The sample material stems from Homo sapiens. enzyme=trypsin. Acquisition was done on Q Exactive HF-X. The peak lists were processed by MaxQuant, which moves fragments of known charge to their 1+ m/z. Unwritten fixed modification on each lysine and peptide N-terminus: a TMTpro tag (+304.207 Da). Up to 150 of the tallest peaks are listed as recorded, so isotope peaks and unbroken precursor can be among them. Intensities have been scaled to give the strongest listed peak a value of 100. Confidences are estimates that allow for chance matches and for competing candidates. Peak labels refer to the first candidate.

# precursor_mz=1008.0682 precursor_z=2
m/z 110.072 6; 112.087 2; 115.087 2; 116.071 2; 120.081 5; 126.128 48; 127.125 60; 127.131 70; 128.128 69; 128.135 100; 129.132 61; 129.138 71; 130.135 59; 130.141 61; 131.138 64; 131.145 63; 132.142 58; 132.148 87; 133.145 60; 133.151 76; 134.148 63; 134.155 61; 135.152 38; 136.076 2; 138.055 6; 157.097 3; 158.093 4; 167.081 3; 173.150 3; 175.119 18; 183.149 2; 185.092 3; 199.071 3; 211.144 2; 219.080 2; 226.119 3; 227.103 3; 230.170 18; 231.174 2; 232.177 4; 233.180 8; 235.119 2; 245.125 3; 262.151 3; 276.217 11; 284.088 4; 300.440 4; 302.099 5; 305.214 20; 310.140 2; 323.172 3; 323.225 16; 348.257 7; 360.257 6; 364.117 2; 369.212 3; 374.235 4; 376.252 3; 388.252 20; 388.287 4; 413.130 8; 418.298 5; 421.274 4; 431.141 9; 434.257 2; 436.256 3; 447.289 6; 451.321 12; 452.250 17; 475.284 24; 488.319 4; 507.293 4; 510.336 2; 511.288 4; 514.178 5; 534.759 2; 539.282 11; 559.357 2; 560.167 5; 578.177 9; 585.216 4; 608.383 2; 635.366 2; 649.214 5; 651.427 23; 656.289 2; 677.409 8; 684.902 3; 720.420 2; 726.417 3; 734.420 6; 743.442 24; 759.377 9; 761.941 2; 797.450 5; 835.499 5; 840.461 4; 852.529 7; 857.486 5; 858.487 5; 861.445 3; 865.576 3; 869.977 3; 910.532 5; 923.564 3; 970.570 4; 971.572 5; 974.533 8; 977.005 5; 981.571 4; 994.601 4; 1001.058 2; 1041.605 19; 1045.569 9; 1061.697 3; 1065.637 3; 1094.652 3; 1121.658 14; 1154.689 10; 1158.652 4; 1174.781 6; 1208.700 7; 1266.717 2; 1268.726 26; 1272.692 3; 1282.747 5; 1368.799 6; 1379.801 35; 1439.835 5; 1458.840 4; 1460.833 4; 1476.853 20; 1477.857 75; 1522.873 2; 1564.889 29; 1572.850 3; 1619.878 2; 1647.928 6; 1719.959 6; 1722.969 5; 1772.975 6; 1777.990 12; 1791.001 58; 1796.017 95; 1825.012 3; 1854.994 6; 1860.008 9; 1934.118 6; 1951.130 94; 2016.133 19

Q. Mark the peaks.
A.
ion	m/z
y1 +R	175.119
y2 +S	262.151
y4 +LL	488.319
y5 +A	559.357
y7 +PS	743.442
y8 +N	857.486
y9 +L	970.570
y10 +A	1041.605
y11 +L	1154.689
y12 +Q	1282.747
y13 +P	1379.801
y14 +P	1476.853
b1 +M(ox)	452.250
b2 +S	539.282
b5 +PPQ	861.445
b6 +L	974.533
b7 +A	1045.569
b8 +L	1158.652
b9 +N	1272.692
y1-NH3	158.093
y2-NH3	245.125
y7-NH3	726.417
y8-NH3	840.461
y14-H2O	1458.840
b2-CH4SO	475.284
b5-CH4SO	797.450
b6-CH4SO	910.532
b7-CH4SO	981.571
b8-CH4SO	1094.652
b9-CH4SO	1208.700
a2	511.288
R-NH3 immonium	112.087
tag ion	305.214
tag reporter	126.128
tag reporter	127.125
tag reporter	127.131
tag reporter	128.128
tag reporter	128.135
tag reporter	129.132
tag reporter	129.138
tag reporter	130.135
tag reporter	130.141
tag reporter	131.138
tag reporter	131.145
tag reporter	132.142
tag reporter	132.148
tag reporter	133.145
tag reporter	133.151
tag reporter	134.148
tag reporter	134.155
tag reporter	135.152
y8 M+1	858.487

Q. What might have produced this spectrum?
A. M(ox)SPPQLALNPSALLSR
Assignment confidence: firm, 99%
Alternative assignments: none found

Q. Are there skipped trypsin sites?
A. Zero missed sites.